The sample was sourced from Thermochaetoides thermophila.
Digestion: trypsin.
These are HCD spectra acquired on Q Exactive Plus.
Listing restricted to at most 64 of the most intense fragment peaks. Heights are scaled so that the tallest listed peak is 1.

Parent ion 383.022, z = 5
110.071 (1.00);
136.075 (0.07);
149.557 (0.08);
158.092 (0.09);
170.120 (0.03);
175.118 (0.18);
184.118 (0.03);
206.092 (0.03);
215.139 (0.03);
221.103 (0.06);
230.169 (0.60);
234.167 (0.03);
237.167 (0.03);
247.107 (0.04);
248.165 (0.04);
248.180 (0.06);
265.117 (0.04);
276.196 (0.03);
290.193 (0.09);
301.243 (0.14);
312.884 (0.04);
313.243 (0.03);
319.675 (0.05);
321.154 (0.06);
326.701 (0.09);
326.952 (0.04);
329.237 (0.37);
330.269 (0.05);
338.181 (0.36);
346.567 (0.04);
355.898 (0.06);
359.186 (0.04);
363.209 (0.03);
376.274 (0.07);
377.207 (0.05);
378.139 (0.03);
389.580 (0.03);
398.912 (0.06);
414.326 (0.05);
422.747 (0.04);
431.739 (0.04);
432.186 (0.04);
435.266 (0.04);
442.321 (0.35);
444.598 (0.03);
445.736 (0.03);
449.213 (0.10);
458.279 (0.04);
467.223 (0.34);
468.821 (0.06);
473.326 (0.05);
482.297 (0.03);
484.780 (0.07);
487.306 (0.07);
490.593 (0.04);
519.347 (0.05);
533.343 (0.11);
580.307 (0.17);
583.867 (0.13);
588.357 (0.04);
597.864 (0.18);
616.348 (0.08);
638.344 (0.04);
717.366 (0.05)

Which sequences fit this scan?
{"(tmt)-VIHK(tmt)EEHIEYR": "very high"}

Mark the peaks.
175.118 y(1), 338.181 y(2), 467.223 y(3), 580.307 y(4), 717.366 y(5), 359.186 y(5)^2, 490.593 y(9)^3, 329.237 b(1), 442.321 b(2), 290.193 b(3)^2, 468.821 b(4)^2, 312.884 b(4)^3, 533.343 b(5)^2, 355.898 b(5)^3, 597.864 b(6)^2, 398.912 b(6)^3, 444.598 b(7)^3, 482.297 b(8)^3, 158.092 y(1)-NH3, 321.154 y(2)-NH3, 449.213 y(3)-H2O, 301.243 a(1), 414.326 a(2), 487.306 internal-K(tmt)E, 616.348 internal-K(tmt)EE, 110.071 imm(H), 136.075 imm(Y), 230.169 tag ion

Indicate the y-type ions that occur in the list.
y1, y2, y3, y4, y5 and y9.